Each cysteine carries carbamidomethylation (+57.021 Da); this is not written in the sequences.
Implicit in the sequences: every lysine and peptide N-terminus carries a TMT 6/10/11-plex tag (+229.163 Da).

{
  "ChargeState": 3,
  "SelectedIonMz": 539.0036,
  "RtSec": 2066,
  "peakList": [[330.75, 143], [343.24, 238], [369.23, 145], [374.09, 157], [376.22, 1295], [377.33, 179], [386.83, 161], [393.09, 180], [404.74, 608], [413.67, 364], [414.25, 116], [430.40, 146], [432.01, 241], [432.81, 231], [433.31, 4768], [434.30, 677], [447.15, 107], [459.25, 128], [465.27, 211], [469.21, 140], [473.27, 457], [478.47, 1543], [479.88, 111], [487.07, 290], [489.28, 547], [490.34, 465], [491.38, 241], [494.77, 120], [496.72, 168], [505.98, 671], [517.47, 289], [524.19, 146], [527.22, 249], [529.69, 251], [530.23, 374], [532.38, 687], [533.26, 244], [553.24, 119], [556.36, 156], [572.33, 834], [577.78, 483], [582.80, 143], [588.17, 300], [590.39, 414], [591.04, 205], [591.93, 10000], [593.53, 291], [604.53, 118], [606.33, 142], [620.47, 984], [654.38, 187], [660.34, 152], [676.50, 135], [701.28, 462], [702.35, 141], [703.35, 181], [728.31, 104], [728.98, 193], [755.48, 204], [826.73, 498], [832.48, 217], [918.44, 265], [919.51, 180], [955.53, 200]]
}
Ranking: {"IPLTTAEQVGK": "99%"}
Error: +8.1 ppm
Share of listed intensity explained: 62%
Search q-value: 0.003
Peptide ends: one end was not made by the enzyme
Identified fragments:
- 591.93: b9++
- 433.31: y2
- 478.47: b7++
- 376.22: y1
- 620.47: b10++
- 532.38: y3
- 434.30: y2 isotope
- 826.73: b6
- 533.26: y3 isotope
- 343.24: b1
- 755.48: b5
- 377.33: y1 isotope

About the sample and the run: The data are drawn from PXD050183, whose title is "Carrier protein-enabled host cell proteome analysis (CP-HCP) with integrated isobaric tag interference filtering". This one is from Escherichia coli. The study tests how a high-abundance recombinant protein (BSA) interferes with quantification of E. coli host cell proteins in TMT-multiplexed carrier-proteome experiments. It compares MS2 and MS3 (SPS with real-time search) acquisition methods and introduces an interference detection channel to flag co-isolation and co-fragmentation. Recorded for this sample: strain: DH5-alpha; material: cell lysate digest; medium: LB broth. Protease for the digest: trypsin. Note that the data were acquired on Orbitrap Fusion with CID fragmentation. Expect fragment mass errors of up to 0.5 m/z.